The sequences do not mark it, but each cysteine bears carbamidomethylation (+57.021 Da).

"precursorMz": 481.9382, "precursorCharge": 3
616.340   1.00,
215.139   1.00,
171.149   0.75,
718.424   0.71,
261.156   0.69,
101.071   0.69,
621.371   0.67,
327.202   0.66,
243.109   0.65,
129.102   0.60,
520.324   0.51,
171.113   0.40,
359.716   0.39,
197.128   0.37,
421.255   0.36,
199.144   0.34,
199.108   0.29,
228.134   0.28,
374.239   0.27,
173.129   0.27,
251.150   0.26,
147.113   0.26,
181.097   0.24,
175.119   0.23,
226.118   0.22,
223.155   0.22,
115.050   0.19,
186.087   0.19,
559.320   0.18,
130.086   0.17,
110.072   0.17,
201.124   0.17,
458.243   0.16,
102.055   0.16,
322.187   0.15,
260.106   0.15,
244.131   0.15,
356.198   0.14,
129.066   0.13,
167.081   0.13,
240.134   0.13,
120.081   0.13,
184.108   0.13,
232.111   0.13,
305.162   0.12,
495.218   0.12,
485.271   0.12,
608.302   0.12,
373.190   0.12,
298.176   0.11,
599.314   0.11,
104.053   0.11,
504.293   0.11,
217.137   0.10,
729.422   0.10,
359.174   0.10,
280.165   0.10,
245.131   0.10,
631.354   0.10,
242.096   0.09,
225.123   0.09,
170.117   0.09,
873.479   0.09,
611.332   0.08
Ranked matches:
#1 VVQMLGSLGGQINK 99%
Modifications: none
Calculated monoisotopic mass: 1442.7915 Da
Cleavages seen: 10 of 13
Protein match: DNA-dependent protein kinase catalytic subunit (PRKDC, P78527)
Protein positions: 855-868
Precursor neutral mass: 1442.793 Da
What each peak is: y1 147.113; y2 261.156; y3 374.239; y5 559.320; y5++ 280.165; y6 616.340; y7 729.422; y9 873.479; b2 199.144; b3 327.202; b4 458.243; y1-H2O 129.102; y1-NH3 130.086; y2-NH3 244.131; y4-NH3 485.271; y6-NH3 599.314; a2 171.149; int LGG 228.134; int GGQ 243.109; int VQM 359.174; int QML 373.190; immonium Q 101.071; immonium M 104.053

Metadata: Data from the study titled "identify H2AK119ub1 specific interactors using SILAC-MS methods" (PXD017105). Taxon: Homo sapiens. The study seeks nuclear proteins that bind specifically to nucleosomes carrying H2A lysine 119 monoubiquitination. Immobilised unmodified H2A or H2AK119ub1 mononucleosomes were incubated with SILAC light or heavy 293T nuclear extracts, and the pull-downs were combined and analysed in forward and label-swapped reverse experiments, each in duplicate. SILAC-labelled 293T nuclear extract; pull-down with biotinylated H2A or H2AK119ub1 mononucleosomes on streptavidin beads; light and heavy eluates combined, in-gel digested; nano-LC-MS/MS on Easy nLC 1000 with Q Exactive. Sample conditions: strain: HEK293T; material: nuclear extract pull-down; extract: mononucleosome pull-down, in-gel digest; bait: H2AK119ub1 mononucleosome and unmodified H2A mononucleosome mixed. The proteins underwent trypsin digestion. The instrument in this experiment was Q Exactive; ions were fragmented by HCD.